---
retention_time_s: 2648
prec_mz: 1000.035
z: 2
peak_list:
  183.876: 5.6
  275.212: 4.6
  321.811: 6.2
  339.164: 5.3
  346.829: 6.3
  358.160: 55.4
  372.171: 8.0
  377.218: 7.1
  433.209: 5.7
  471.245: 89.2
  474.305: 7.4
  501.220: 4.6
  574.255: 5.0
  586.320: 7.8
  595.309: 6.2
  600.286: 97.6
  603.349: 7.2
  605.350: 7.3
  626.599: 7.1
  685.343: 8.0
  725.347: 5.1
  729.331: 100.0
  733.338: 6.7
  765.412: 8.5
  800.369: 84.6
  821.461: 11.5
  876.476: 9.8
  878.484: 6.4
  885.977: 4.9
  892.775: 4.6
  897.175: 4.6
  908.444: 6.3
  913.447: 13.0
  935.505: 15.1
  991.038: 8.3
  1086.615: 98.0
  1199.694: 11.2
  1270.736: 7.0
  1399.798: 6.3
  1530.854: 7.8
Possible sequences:
1. (+42.01)-SVELEEALPLTTAEGAAKK 0.99
Modified residues: acetylation on the N-terminus
Elemental formula: C87H147N21O32
Theoretical neutral mass: 1998.0521 Da
Backbone bonds with an ion: 12 of 18
Protein match: H1.10 linker histone (H1-10, A0A4X1TWR8)
Protein positions: 2-20
Peak labels: {"b6+": 729.331, "y11+": 1086.615, "b5+": 600.286, "b4+": 471.245, "b7+": 800.369, "b3+": 358.160, "y18++": 935.505, "b8+": 913.447, "y16++": 821.461, "y12+": 1199.694, "y9+": 876.476, "parent-H2O++": 991.038, "y6-NH3+": 586.320, "y5+": 474.305, "y6+": 603.349, "y13+": 1270.736, "y14+": 1399.798, "y17++": 885.977, "y2+": 275.212, "int ELEE": 501.220}

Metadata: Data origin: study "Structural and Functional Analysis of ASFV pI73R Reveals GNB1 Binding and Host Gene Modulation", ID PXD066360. Organism: Sus scrofa domesticus. The study characterises the African swine fever virus protein pI73R in wild boar lung cells. Cells overexpressing pI73R-GFP or GFP alone were compared by whole-proteome analysis, and GFP-trap affinity purification was used to map pI73R interactors in mock-infected and ASFV-infected cells. Conditions of this sample: strain: WSL (wild boar lung cell line); material: cells; genotype: overexpression of ASFV pI73R-GFP. Digestion protease: trypsin. Mass spectrometer used: timsTOF Pro.